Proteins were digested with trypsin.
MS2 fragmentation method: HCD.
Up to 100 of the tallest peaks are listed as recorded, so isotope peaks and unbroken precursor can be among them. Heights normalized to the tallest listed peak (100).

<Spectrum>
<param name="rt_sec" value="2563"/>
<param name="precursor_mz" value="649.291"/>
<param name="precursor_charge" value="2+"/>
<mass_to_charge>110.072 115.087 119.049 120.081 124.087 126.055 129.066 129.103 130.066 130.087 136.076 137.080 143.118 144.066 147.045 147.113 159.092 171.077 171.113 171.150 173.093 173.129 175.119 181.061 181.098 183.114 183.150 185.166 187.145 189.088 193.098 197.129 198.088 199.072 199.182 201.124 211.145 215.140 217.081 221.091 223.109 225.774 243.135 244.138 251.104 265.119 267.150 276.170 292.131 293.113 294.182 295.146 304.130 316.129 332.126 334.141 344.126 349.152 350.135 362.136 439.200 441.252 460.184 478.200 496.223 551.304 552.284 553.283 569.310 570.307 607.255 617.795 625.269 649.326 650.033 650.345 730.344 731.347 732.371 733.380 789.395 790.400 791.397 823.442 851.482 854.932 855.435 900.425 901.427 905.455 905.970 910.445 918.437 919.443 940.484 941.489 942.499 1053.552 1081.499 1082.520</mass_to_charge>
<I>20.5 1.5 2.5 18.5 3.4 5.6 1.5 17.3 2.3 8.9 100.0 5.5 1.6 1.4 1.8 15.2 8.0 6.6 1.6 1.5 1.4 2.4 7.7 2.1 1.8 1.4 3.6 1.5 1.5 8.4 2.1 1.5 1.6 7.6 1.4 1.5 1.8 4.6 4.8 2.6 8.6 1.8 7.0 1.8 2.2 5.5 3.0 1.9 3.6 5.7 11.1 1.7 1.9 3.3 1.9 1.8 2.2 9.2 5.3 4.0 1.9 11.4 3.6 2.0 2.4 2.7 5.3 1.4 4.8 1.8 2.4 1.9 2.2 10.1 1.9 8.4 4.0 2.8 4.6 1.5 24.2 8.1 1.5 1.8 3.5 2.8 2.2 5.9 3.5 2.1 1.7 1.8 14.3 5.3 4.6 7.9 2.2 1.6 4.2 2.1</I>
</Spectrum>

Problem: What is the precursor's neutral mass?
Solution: Multiplying (m/z − 1.00728) by 2 gives a neutral mass of 1296.567 Da.

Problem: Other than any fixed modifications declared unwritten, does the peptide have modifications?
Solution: None.

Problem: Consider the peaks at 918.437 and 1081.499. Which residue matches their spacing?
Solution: The residue mass of tyrosine (Y) is 163.063, which matches the gap of 163.062.

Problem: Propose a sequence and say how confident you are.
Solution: ESYEGYQFFK
Probability: 99%

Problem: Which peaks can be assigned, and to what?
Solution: 147.113 [y1], 294.182 [y2], 441.252 [y3], 569.310 [y4], 732.371 [y5], 789.395 [y6], 918.437 [y7], 1081.499 [y8], 217.081 [b2], 129.103 [y1-H2O], 130.087 [y1-NH3], 276.170 [y2-H2O], 552.284 [y4-NH3], 900.425 [y7-H2O], 199.072 [b2-H2O], 362.136 [b3-H2O], 189.088 [a2], 193.098 [GY-CO internal], 221.091 [GY internal], 223.109 [SY-CO internal], 251.104 [SY internal], 265.119 [YE-CO internal], 267.150 [FF-CO internal], 292.131 [YQ internal], 293.113 [YE internal], 295.146 [FF internal], 332.126 [YEG-H2O internal], 349.152 [GYQ internal], 350.135 [YEG internal], 439.200 [YQF internal], 496.223 [GYQF internal], 120.081 [F immonium], 136.076 [Y immonium], 137.080 [Y immonium isotope], 553.283 [y4-NH3 isotope], 733.380 [y5 isotope], 790.400 [y6 isotope], 791.397 [y6 2nd isotope], 901.427 [y7-H2O isotope], 919.443 [y7 isotope]

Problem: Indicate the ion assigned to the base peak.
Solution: m/z 136.076 is assigned as Y immonium, that is, the immonium ion of tyrosine.

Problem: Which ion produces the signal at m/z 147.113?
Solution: The annotation at m/z 147.113 is y1, which stands for the last residue (K), charge 1+.

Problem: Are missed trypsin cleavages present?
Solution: No missed cleavages.